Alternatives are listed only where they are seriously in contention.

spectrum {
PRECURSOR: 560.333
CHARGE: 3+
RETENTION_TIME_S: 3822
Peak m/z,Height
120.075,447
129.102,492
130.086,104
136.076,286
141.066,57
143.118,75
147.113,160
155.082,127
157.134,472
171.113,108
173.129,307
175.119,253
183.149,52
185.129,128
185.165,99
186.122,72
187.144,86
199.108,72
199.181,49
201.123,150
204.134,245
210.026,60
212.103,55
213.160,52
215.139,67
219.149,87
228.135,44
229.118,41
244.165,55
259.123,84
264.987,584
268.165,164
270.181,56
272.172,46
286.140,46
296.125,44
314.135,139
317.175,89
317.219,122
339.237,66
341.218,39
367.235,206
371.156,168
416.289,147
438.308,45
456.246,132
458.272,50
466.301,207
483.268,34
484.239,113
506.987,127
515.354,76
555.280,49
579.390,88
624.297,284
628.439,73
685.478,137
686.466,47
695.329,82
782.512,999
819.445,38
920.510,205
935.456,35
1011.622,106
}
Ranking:
1) ALPTDGIGTAPGLVVIGK [0.99]
Chemical formula: C76H131N19O23 | Intensity explained: 49% | Backbone bonds with an ion: 10 of 17 | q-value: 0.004 | Protein: IPTL-CTERM protein sorting domain-containing protein (MELA_00855, A0A564ZIL9) | Position in protein: 188-205 | Taxon: Candidatus Methylomirabilis
Marked peaks:
mz,ion
782.512,y8+
129.102,y1-H2O+
157.134,a2+
204.134,y2+
466.301,int. PGLVV
367.235,int. PGLV
371.156,int. PTDG
268.165,int. PGL
147.113,y1+
416.289,y4+
314.135,int. PTD
185.129,b2+
317.219,y3+
484.239,int. PTDGI
1011.622,y11+
130.086,y1-NH3+
579.390,int. PGLVVI
515.354,y5+
628.439,y6+
186.122,y2-H2O+
270.181,int. GLV
555.280,b6+
286.140,int. DGI
228.135,int. GIG
296.125,int. PTD-H2O

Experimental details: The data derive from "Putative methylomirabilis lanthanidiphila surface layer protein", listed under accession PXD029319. The sample derives from Candidatus Methylomirabilis lanthanidiphila. The sample: material: enriched S-layer patches from bioreactor enrichment culture; medium: nitrite mineral medium with methane; extract: S-layer enrichment (SDS boiling, ultracentrifugation). The proteins had been digested by trypsin. These spectra were measured on Q Exactive.